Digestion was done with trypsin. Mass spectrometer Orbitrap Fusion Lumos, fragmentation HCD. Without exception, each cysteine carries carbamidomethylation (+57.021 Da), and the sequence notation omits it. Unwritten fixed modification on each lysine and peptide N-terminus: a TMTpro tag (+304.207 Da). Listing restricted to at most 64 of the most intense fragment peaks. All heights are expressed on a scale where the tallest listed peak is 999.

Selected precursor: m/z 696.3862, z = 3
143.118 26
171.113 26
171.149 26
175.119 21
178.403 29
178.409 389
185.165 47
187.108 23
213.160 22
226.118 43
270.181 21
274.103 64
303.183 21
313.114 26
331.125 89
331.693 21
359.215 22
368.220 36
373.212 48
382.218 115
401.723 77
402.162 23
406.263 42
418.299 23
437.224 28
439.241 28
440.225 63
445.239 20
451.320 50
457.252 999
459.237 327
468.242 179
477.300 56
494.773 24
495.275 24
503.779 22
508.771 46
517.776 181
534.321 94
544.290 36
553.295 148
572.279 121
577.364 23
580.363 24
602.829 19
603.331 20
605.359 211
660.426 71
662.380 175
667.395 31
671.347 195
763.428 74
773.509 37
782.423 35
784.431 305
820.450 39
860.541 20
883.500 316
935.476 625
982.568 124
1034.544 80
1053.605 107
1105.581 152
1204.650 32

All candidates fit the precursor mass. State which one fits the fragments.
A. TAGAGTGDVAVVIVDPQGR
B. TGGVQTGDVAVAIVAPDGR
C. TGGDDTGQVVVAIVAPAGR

Option: A; peptide: TAGAGTGDVAVVIVDPQGR.

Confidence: 99%
What each peak is: 143.118: int(VA-CO) | 171.113: int(VA) | 175.119: y1+ | 185.165: int(VI-CO) | 213.160: int(VI) | 226.118: int(PQ) | 270.181: int(VAV) | 274.103: int(TGD) | 331.125: int(GTGD) | 406.263: b1+ | 439.241: y4-H2O+ | 440.225: y4-NH3+ | 457.252: y4+ | 477.300: b2+ | 534.321: b3+ | 572.279: y5+ | 577.364: a4+ | 605.359: b4+ | 662.380: b5+ | 671.347: y6+ | 763.428: b6+ | 784.431: y7+ | 820.450: b7+ | 883.500: y8+ | 935.476: b8+ | 982.568: y9+ | 1034.544: b9+ | 1053.605: y10+ | 1105.581: b10+ | 1204.650: b11+